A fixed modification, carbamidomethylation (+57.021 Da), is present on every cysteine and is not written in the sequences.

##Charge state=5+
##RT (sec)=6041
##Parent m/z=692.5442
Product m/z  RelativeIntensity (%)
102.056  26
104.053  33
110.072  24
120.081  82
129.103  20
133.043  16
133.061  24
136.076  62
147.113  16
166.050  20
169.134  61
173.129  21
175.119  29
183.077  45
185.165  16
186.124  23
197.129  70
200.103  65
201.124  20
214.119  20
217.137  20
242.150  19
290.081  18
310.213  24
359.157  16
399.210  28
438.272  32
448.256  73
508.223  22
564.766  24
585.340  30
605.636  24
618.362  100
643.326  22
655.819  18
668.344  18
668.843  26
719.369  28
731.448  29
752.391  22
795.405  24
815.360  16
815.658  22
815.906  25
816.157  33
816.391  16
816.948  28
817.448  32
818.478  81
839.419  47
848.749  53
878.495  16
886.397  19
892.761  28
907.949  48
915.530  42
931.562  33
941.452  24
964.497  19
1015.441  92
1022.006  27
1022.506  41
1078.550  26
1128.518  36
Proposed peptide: AQPVIQFMCEVLDIHNIDEQPRPLTDSHR
Probability: 90%
Formula: C149H236N44O47S2 | Monoisotopic mass: 3457.6871 Da | Mass error: -0.7 ppm | Intensity explained: 42% | Protein match: Protein argonaute-3 (AGO3, Q9H9G7) | Taxon: Homo sapiens
Peaks accounted for:
ion	m/z
y1	175.119
y3	399.210
y11++	668.344
y14++	839.419
y15++	907.949
y15+++	605.636
y16++	964.497
y16+++	643.326
y17++	1022.006
y18++	1078.550
y18+++	719.369
y19+++	752.391
y20+++	795.405
y21+++	848.749
y23+++	941.452
b2	200.103
b2-NH3	183.077
int PVI	310.213
int QPVI	438.272
int PVIQF	585.340
imm E	102.056
imm M	104.053
imm H	110.072
imm F	120.081
imm C(cam)	133.043
y11++ M+1	668.843
y17++ M+1	1022.506

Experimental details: The analysed material came from Homo sapiens. The sample: material: kidney tissue; method: LC-MS/MS, Q Exactive HF. Digestion enzyme: trypsin. Fragmentation = HCD.